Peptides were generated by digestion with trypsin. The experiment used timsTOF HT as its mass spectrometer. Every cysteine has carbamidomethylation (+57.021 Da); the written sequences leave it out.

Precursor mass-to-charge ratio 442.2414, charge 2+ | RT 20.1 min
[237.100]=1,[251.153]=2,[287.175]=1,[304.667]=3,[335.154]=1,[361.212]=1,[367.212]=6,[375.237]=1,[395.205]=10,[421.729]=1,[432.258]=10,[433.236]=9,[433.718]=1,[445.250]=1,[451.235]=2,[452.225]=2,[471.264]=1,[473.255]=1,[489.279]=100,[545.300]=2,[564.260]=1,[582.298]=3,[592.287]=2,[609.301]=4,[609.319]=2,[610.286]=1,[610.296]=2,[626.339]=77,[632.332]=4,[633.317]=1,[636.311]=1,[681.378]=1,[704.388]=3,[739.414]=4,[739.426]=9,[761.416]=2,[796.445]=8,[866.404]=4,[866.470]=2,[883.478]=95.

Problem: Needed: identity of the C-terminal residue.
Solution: Arginine, i.e. R.

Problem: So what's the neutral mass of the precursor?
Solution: Subtract 1.00728 from the m/z and multiply the result by 2: 882.468 Da.

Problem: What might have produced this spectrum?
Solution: SGLHGGTVR (99%)

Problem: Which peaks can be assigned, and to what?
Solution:
375.237 y(3)
432.258 y(4)
489.279 y(5)
626.339 y(6)
739.426 y(7)
796.445 y(8)
395.205 b(4)
452.225 b(5)
610.296 b(7)
471.264 y(5)-18
304.667 y(6)-18^2
361.212 y(7)-18^2
592.287 b(7)-18
367.212 a(4)
582.298 a(7)
433.236 p-18^2
883.478 p
251.153 internal LH

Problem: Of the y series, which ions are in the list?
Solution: y3, y4, y5, y6, y7 and y8.

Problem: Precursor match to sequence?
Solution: The theoretical value, m/z 442.2409, yields a relative error of +1.2 ppm.

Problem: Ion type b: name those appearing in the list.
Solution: b4, b5 and b7.